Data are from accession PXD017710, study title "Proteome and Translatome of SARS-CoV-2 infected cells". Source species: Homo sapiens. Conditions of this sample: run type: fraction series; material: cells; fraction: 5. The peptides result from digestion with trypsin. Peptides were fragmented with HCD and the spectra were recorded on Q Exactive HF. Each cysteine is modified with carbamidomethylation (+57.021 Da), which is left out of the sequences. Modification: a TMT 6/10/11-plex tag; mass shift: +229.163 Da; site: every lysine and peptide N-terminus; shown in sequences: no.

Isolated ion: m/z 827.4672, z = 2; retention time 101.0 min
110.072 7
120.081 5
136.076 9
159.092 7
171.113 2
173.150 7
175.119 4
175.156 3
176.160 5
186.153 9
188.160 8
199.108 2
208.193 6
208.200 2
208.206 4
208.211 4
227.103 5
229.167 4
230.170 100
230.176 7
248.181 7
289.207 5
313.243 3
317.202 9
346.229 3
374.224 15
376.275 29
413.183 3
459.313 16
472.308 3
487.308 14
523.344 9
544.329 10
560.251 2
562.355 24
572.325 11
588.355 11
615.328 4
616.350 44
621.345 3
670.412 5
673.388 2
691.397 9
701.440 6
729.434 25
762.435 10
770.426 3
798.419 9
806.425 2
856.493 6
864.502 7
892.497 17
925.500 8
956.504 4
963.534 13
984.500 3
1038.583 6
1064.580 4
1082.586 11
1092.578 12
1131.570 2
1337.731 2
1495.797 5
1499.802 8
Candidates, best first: {"SGLELYAEWK": "almost certain, 99%"}
PTMs: only the fixed ones
Precursor error: +1.1 ppm
Intensity explained: 68%
Species: Homo sapiens
Neutral mass: 1652.920 Da
Stretches of unproven order: none
Annotated peaks: 136.076 -> imm. Y, 159.092 -> imm. W, 171.113 -> internal GL, 230.170 -> intact tag, 289.207 -> a1, 317.202 -> b1, 346.229 -> a2, 374.224 -> b2, 376.275 -> y1, 459.313 -> a3, 487.308 -> b3, 562.355 -> y2, 588.355 -> a4, 616.350 -> b4, 673.388 -> y3-H2O, 691.397 -> y3, 701.440 -> a5, 729.434 -> b5, 762.435 -> y4, 864.502 -> a6, 892.497 -> b6, 925.500 -> y5, 963.534 -> b7, 1038.583 -> y6, 1064.580 -> a8, 1092.578 -> b8, 1337.731 -> y9